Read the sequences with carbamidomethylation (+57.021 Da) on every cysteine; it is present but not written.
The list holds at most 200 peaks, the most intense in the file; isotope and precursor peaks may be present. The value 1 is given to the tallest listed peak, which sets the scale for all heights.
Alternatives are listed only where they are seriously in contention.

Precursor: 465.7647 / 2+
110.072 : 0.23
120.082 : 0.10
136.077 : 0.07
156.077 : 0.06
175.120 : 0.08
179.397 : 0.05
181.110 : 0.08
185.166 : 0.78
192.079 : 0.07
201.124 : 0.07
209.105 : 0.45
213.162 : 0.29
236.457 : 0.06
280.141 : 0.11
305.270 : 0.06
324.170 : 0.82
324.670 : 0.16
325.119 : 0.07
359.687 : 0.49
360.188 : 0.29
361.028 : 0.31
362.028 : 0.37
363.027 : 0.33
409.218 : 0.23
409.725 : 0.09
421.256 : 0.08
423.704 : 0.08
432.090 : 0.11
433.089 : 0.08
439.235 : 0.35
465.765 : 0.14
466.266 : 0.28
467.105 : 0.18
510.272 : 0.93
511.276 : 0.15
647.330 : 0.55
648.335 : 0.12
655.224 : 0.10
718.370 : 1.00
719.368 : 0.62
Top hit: LVAHAYTR (confidence 99%)
Modifications: none
Elemental formula: C42H67N13O11
Calculated monoisotopic mass: 929.5083 Da
Precursor error: +7.0 ppm
Explained intensity: 76%
Neutral mass: 929.515 Da
Order not fixed by the main ion series: Y6-T7
Fragment ions: 175.12 y(1)+ | 439.24 y(3)+ | 510.27 y(4)+ | 647.33 y(5)+ | 324.17 y(5)++ | 718.37 y(6)+ | 359.69 y(6)++ | 409.22 y(7)++ | 213.16 b(2)+ | 421.26 b(4)+ | 185.17 a(2)+ | 465.77 p++ | 181.11 int. AH-CO | 209.11 int. AH | 280.14 int. AHA | 110.07 imm H | 136.08 imm Y | 324.67 y(5)++ M+1 | 360.19 y(6)++ M+1 | 511.28 y(4)+ M+1 | 648.34 y(5)+ M+1 | 719.37 y(6)+ M+1

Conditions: The sample is from Homo sapiens. How were the ions fragmented? By HCD.